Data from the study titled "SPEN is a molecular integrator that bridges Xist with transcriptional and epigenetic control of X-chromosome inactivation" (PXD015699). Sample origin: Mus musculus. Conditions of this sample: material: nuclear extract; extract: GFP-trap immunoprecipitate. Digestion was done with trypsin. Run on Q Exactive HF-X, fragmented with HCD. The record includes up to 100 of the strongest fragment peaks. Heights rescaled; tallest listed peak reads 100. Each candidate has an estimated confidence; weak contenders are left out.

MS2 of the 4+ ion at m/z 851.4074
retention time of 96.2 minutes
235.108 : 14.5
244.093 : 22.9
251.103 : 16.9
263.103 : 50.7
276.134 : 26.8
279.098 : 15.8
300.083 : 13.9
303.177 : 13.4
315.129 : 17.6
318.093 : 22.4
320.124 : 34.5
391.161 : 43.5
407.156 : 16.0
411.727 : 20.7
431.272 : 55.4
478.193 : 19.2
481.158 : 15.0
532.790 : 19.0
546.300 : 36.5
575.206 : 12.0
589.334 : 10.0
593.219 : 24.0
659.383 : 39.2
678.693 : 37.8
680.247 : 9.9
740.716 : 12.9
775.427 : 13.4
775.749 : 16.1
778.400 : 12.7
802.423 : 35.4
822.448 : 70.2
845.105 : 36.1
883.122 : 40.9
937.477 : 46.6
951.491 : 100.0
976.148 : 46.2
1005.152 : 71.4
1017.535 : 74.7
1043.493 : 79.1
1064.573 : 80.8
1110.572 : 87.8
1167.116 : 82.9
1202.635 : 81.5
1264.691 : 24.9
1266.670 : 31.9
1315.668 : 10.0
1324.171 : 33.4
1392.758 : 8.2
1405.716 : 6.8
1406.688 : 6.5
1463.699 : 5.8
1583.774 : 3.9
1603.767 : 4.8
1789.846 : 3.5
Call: AGFDSDYDQALADIRENEQSLLEYLDKQR (0.99)
Molecular formula: C146H224N40O54
Monoisotopic mass: 3401.6012 Da
Error: -0.2 ppm
Matched intensity: 81%
Backbone bonds with an ion: 20 of 28
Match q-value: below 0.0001
Measured neutral mass: 3401.600 Da
Order not shown by the fragments: A1-F3, A12-D13, I14-E18, Q28-R29
Peaks accounted for: {"y7": 951.491, "y18^2": 1110.572, "y19^2": 1167.116, "y20^2": 1202.635, "y8": 1064.573, "y16^2": 1017.535, "y6": 822.448, "y3": 431.272, "FD internal": 263.103, "y23^3": 937.477, "b4": 391.161, "y22^3": 883.122, "y5": 659.383, "y16^3": 678.693, "y4": 546.300, "GFD internal": 320.124, "y22^2": 1324.171, "y21^2": 1266.670, "b3": 276.134, "y10": 1264.691, "b6": 593.219, "DQ internal": 244.093, "DSD internal": 318.093, "y6^2": 411.727, "b5": 478.193, "y8^2": 532.790, "DQA internal": 315.129, "DY-CO internal": 251.103, "YDQ internal": 407.156, "DY internal": 279.098, "DSDY internal": 481.158, "FD-CO internal": 235.108, "DSD-H2O internal": 300.083, "y2": 303.177, "y18^3": 740.716, "y19^3": 778.400, "b6-H2O": 575.206, "y9^2": 589.334, "y22-NH3^2": 1315.668, "y11": 1392.758, "y23^2": 1405.716}